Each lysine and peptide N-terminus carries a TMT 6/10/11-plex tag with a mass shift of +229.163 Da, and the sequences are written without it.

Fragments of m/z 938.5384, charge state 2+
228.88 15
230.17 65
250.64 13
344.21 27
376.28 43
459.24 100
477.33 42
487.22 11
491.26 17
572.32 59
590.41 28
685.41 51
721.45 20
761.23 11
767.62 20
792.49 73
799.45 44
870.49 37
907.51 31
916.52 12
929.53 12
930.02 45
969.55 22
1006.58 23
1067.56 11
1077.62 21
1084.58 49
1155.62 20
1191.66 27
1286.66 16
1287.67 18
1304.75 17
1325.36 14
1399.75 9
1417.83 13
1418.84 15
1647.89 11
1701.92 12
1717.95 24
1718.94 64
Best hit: NDLLNAVDAMLTK
Chance of being right: 99%
Mods: only the fixed ones
Monoisotopic mass: 1875.0541 Da
Mass error: +4.3 ppm
Explained intensity: 81%
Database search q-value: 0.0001
Precursor neutral mass: 1875.062 Da
Order not fixed by the main ion series: none
Annotation:
| m/z | ion |
|---|---|
| 230.17 | tag ion |
| 344.21 | b1 |
| 376.28 | y1 |
| 459.24 | b2 |
| 477.33 | y2 |
| 572.32 | b3 |
| 590.41 | y3 |
| 685.41 | b4 |
| 721.45 | y4 |
| 792.49 | y5 |
| 799.45 | b5 |
| 870.49 | b6 |
| 907.51 | y6 |
| 929.53 | p-H2O^2 |
| 930.02 | p-NH3^2 |
| 969.55 | b7 |
| 1006.58 | y7 |
| 1067.56 | b8-NH3 |
| 1077.62 | y8 |
| 1084.58 | b8 |
| 1155.62 | b9 |
| 1191.66 | y9 |
| 1286.66 | b10 |
| 1287.67 | b10 isotope |
| 1304.75 | y10 |
| 1399.75 | b11 |
| 1417.83 | y11 |
| 1418.84 | y11 isotope |

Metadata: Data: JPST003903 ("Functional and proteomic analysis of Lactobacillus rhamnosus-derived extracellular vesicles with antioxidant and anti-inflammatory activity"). The origin of the sample is Lacticaseibacillus rhamnosus. The sample: strain: BS-Pro-8 (KCTC 15876BP); material: bacterial vesicles (extracellular vesicles and cell-derived vesicles, pooled); method: TMT 6-plex, nano-LC C18, Orbitrap Exploris 480; tmt channels: extracellular vesicles and cell-derived vesicles. The protease here was trypsin. Fragmentation method: HCD.